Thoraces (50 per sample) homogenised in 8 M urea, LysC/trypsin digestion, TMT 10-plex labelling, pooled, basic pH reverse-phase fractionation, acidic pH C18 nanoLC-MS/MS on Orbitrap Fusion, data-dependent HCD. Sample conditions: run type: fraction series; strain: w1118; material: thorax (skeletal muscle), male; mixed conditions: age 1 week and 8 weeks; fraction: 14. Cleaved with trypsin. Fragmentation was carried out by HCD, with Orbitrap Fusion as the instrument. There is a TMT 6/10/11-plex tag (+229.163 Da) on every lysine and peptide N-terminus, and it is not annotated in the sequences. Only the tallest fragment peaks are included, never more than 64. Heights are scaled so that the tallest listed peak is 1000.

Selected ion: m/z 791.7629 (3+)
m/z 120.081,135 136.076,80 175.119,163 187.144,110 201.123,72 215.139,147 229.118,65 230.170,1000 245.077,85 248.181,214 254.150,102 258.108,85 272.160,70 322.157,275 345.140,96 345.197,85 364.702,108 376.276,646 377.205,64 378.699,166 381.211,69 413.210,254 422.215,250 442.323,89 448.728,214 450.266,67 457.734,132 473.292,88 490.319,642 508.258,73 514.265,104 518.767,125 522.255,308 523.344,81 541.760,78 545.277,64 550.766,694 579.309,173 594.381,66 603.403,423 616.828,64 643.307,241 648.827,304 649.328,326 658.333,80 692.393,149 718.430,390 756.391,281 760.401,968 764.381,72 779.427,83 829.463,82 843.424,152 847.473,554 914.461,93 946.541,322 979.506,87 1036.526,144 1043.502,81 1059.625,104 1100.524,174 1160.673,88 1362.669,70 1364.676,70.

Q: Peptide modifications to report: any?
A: Yes, it carries oxidation on M1.

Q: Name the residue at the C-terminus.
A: Lysine, written K.

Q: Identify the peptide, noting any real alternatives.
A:
* M(ox)HEISAEGITLVEDINK: 99%

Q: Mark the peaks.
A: 187.144 is int IT-CO, 201.123 is int IS, 215.139 is int IT, 229.118 is int VE, 230.170 is tag ion, 245.077 is int ED, 254.150 is int ISA-H2O, 258.108 is int AEG, 272.160 is int ISA, 322.157 is b3^2, 345.140 is int SAEG, 376.276 is y1, 377.205 is b1, 378.699 is b4^2, 413.210 is b5-H2O^2, 422.215 is b5^2, 448.728 is b6-H2O^2, 450.266 is b2-CH4SO, 457.734 is b6^2, 473.292 is y2-NH3, 490.319 is y2, 514.265 is b2, 522.255 is b7^2, 541.760 is b8-H2O^2, 550.766 is b8^2, 579.309 is b3-CH4SO, 603.403 is y3, 643.307 is b3, 648.827 is b10-H2O^2, 649.328 is b10-H2O^2 13C, 692.393 is b4-CH4SO, 718.430 is y4, 756.391 is b4, 779.427 is b5-CH4SO, 829.463 is y5-H2O, 843.424 is b5, 847.473 is y5, 914.461 is b6, 946.541 is y6, 979.506 is b7-CH4SO, 1036.526 is b8-CH4SO, 1043.502 is b7, 1059.625 is y7, 1100.524 is b8, 1160.673 is y8

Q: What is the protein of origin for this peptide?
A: Protein ROP (Rop, Q07327), residues 58 to 74.